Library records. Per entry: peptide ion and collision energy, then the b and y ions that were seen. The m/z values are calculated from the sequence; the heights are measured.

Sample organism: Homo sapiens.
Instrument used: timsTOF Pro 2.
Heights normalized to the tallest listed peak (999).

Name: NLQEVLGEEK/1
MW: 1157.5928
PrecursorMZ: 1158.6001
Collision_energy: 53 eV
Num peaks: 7
462.219 609 y4
485.235 999 b4
575.304 528 y5
584.304 528 b5
697.388 293 b6
883.452 758 b8
931.473 551 y8

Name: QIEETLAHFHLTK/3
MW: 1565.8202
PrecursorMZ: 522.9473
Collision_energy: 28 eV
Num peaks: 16
242.150 532 b2
361.245 246 y3
391.719 557 y6++
427.238 331 y7++
498.303 409 y4
500.235 274 b4
534.303 321 y9++
535.269 238 b9++
598.825 999 y10++
601.283 371 b5
603.799 459 b10++
645.372 492 y5
663.346 524 y11++
782.431 256 y6
853.468 284 y7
966.552 125 y8

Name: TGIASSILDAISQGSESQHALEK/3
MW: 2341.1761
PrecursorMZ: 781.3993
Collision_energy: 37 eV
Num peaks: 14
343.198 596 b4
406.717 830 y7++
460.277 999 y4
597.336 525 y5
630.346 281 b7
650.810 722 y12++
800.384 961 y15++
929.494 492 b10
956.984 427 y18++
1000.500 727 y19++
1028.501 375 y9
1036.019 816 y20++
1085.522 525 y10
1213.581 624 y11

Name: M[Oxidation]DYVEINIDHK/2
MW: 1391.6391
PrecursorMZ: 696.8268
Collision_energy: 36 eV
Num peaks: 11
263.070 345 b2
399.199 413 y3
426.133 999 b3
512.283 215 y4
525.201 280 b4
626.326 461 y5
654.244 384 b5
739.410 319 y6
868.452 263 y7
881.371 217 b7
967.521 236 y8

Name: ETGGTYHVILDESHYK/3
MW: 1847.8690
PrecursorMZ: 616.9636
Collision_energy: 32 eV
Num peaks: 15
310.176 180 y2
447.235 113 y3
502.756 446 y8++
534.267 411 y4
620.820 383 y10++
663.310 123 y5
746.310 122 b7
752.875 163 y12++
778.337 999 y6
809.897 330 y14++
845.379 248 b8
860.420 460 y15++
891.421 318 y7
1004.505 228 y8
1103.573 233 y9